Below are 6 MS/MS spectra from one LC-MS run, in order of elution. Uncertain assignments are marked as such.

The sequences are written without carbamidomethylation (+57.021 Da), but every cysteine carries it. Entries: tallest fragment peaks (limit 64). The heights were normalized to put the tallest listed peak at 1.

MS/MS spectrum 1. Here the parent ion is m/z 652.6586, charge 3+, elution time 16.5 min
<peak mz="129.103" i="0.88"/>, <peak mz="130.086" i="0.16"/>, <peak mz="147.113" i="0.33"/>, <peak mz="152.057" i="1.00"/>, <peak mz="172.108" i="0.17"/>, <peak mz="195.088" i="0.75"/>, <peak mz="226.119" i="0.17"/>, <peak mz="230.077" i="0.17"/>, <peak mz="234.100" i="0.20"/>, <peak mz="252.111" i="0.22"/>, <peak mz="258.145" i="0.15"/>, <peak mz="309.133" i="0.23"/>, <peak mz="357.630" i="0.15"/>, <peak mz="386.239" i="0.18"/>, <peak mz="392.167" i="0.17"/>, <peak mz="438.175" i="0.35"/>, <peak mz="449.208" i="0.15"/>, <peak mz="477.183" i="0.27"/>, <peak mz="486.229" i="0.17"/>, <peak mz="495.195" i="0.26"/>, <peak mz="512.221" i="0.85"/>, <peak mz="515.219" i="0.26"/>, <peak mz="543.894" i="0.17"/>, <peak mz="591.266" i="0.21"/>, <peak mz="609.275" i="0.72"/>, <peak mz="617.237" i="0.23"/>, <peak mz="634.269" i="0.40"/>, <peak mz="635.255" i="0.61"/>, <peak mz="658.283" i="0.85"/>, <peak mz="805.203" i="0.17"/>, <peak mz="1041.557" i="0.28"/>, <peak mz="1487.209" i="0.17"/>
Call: no confident match

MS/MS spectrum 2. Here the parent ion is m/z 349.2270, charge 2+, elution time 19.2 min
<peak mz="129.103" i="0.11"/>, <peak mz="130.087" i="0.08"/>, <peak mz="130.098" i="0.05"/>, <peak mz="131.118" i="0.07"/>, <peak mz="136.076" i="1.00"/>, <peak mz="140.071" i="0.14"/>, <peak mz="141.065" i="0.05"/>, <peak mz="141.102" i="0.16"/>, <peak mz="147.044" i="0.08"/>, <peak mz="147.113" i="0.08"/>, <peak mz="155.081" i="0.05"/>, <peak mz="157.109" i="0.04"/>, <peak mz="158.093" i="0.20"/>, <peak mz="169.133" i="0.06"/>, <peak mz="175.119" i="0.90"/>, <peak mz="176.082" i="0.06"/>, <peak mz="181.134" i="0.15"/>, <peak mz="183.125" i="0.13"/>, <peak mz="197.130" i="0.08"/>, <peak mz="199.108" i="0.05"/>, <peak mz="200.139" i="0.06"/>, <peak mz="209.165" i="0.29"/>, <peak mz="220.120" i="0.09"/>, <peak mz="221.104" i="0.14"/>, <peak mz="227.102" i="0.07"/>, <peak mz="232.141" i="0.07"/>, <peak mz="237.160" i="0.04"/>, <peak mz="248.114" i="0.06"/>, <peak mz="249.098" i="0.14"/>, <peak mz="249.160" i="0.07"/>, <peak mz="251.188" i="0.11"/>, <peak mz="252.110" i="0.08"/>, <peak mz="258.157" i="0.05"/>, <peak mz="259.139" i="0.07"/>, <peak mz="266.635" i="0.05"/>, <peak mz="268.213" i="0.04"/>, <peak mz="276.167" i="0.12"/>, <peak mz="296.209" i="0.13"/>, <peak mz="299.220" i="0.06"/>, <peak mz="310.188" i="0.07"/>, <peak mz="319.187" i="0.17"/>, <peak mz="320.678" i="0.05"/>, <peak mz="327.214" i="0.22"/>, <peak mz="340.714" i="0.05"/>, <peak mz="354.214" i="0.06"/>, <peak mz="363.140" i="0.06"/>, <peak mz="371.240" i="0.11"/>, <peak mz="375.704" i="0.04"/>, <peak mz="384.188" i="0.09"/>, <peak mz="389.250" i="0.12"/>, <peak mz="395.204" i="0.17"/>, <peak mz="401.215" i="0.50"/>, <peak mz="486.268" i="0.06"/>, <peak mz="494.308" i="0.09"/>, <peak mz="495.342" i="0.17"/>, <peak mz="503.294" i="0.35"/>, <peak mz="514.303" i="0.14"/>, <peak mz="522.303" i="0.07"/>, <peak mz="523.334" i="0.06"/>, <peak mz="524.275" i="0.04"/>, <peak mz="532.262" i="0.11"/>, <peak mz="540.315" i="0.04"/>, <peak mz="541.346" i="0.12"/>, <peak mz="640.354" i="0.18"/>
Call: no confident match

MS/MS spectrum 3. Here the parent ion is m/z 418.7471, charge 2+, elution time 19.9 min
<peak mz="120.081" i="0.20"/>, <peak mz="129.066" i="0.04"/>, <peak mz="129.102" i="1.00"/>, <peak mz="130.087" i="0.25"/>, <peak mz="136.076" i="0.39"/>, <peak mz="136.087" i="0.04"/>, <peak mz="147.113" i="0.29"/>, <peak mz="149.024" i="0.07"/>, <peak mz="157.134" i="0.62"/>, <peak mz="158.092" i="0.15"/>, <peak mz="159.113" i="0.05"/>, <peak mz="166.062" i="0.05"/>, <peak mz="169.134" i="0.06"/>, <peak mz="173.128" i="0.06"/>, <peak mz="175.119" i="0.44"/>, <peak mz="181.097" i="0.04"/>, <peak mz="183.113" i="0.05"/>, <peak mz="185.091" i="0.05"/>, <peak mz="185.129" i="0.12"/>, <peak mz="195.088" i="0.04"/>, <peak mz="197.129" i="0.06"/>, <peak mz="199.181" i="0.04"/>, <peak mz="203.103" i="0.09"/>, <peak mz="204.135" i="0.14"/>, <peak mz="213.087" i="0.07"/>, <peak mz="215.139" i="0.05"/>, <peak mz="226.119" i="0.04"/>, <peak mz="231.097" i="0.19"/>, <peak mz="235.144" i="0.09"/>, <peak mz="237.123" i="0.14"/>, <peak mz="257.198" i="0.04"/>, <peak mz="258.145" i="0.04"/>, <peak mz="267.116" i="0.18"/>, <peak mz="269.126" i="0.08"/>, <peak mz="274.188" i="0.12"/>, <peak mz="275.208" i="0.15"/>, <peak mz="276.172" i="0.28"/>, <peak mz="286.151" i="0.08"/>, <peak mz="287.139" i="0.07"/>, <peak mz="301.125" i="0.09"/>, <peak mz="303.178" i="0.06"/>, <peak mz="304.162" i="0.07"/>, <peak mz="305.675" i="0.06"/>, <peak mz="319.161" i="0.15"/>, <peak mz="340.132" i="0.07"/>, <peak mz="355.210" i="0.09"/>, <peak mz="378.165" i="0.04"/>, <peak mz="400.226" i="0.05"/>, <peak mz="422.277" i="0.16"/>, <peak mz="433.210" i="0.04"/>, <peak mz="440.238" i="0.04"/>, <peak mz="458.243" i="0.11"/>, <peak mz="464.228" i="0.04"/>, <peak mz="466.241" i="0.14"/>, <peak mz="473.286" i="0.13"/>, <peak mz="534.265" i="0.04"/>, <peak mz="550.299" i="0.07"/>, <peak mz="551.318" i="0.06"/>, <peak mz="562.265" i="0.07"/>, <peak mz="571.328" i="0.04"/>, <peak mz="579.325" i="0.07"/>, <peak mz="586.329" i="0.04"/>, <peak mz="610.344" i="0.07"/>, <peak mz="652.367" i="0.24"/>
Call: ALTEFKK, strong
What each peak is:
| m/z | ion |
|---|---|
| 147.113 | y1 +K |
| 275.208 | y2 +K |
| 422.277 | y3 +F |
| 551.318 | y4 +E |
| 652.367 | y5 +T |
| 185.129 | b2 +AL |
| 129.102 | y1-H2O |
| 130.087 | y1-NH3 |
| 257.198 | y2-H2O |
| 157.134 | a2 |
| 378.165 | internal TEF |
| 120.081 | imm. F |

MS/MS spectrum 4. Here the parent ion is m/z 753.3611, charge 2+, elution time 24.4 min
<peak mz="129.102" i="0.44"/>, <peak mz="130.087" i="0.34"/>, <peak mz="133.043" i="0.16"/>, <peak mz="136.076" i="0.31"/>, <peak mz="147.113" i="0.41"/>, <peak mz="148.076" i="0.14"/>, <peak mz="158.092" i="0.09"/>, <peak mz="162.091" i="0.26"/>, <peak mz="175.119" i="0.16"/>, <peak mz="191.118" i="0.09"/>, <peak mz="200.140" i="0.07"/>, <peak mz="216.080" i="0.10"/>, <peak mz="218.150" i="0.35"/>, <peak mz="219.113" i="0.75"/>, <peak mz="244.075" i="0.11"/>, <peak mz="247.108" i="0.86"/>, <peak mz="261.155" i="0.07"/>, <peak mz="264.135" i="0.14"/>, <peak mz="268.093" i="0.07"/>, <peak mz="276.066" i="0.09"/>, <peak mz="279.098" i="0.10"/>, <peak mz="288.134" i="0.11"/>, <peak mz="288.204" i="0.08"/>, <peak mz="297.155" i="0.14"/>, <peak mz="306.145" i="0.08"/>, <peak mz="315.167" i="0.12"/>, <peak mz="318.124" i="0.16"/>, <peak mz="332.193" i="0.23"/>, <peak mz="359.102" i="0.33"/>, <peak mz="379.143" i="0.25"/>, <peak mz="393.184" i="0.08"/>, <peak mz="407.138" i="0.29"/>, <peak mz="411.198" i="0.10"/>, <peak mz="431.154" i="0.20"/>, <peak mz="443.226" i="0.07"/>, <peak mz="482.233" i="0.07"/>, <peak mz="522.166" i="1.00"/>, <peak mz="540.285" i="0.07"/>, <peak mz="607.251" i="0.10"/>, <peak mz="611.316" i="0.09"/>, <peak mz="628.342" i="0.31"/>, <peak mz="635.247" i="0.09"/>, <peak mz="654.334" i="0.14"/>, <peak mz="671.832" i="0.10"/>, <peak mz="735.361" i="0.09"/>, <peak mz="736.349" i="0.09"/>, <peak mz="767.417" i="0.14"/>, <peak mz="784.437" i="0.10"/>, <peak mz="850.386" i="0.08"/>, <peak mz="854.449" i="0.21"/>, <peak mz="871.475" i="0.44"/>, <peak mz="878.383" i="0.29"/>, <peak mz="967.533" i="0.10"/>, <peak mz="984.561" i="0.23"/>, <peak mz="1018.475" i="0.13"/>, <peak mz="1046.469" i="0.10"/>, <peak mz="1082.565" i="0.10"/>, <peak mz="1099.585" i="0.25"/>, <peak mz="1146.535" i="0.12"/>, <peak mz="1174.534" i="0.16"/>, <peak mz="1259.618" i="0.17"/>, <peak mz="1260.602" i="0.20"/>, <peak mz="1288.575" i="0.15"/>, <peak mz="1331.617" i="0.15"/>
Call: unidentified

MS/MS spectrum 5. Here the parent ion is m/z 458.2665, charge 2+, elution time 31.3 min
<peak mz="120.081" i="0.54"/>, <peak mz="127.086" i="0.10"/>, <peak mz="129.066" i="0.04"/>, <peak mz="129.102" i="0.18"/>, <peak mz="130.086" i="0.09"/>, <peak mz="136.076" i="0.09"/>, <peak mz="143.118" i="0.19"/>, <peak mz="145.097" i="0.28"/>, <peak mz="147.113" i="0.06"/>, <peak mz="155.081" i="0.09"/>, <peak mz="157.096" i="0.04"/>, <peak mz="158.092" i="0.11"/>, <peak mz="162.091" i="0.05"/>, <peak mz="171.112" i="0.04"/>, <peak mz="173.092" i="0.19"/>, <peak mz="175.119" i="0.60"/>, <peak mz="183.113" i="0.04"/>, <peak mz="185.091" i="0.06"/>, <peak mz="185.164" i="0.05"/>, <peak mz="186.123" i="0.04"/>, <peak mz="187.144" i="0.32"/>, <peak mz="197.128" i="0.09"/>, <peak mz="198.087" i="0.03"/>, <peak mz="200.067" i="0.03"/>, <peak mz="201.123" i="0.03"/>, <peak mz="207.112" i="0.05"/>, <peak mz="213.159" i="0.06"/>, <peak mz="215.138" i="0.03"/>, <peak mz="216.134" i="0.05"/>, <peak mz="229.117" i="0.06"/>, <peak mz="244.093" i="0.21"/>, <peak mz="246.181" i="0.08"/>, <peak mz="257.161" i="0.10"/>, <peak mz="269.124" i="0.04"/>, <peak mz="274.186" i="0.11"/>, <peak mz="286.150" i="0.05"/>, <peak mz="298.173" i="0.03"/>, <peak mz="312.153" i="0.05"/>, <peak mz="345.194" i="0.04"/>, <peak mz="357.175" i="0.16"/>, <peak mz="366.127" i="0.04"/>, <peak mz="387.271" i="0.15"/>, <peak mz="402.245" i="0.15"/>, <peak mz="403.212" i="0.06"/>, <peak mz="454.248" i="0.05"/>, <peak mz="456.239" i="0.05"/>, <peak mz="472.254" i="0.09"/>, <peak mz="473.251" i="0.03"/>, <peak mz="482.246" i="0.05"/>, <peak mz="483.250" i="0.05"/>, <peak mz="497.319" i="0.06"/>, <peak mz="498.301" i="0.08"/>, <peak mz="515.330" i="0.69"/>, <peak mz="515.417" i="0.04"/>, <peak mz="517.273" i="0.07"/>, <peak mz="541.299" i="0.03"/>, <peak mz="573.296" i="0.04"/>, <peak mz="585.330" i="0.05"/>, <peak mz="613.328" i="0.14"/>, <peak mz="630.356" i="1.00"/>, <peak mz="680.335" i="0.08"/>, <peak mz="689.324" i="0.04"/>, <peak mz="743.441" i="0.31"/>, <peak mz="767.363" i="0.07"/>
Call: ATIQLDVR, weak
What each peak is:
| m/z | ion |
|---|---|
| 175.119 | y1 +R |
| 274.186 | y2 +V |
| 630.356 | y5 +QLD |
| 743.441 | y6 +I |
| 173.092 | b2 +AT |
| 158.092 | y1-NH3 |
| 257.161 | y2-NH3 |
| 613.328 | y5-NH3 |
| 155.081 | b2-H2O |
| 145.097 | a2 |
| 357.175 | internal QLD |

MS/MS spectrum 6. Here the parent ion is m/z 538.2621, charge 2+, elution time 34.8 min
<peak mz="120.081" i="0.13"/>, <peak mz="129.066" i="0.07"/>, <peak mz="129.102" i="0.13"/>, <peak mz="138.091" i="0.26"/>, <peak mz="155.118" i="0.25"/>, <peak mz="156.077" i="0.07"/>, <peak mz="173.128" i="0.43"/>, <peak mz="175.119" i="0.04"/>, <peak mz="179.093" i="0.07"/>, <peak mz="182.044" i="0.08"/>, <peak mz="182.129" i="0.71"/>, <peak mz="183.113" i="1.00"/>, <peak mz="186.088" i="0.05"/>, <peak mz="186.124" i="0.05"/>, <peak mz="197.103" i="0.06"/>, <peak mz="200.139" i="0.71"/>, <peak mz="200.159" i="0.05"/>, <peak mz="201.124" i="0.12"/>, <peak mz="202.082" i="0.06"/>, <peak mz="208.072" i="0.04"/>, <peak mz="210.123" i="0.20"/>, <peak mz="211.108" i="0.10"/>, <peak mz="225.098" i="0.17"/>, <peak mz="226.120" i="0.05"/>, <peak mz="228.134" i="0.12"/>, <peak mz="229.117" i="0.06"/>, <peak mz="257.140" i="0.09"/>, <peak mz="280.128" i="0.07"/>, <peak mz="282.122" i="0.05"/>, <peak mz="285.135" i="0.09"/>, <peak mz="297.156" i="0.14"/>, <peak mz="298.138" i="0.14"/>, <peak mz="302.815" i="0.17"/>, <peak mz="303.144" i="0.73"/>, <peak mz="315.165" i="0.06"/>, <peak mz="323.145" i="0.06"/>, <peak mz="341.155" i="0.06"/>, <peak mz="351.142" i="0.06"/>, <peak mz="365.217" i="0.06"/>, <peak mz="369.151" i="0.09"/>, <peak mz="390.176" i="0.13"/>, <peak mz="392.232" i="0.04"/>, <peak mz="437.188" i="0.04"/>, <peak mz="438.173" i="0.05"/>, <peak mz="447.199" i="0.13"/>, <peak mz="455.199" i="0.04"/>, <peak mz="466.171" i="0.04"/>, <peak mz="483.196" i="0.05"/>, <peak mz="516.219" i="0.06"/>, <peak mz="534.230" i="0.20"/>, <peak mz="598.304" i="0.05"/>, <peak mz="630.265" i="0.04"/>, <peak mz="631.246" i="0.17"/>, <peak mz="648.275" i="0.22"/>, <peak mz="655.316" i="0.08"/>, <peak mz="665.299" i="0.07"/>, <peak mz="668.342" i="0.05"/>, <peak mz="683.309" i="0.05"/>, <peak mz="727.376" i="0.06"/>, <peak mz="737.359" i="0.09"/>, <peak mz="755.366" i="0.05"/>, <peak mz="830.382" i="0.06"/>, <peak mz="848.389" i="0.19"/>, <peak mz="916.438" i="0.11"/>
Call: unknown

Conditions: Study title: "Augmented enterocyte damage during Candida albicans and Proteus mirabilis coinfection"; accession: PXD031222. Organisms in this study: Candida albicans and Proteus mirabilis HI4320. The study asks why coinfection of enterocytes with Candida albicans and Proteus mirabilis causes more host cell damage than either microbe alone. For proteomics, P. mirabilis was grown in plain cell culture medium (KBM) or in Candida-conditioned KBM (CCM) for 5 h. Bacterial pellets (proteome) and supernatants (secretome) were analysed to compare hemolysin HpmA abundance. Sample conditions: strain: HI4320; medium: KBM cell culture medium; treatment: none (unconditioned medium); time: 5 h. Enzymatic digestion was performed using trypsin. Data were collected on Q Exactive HF.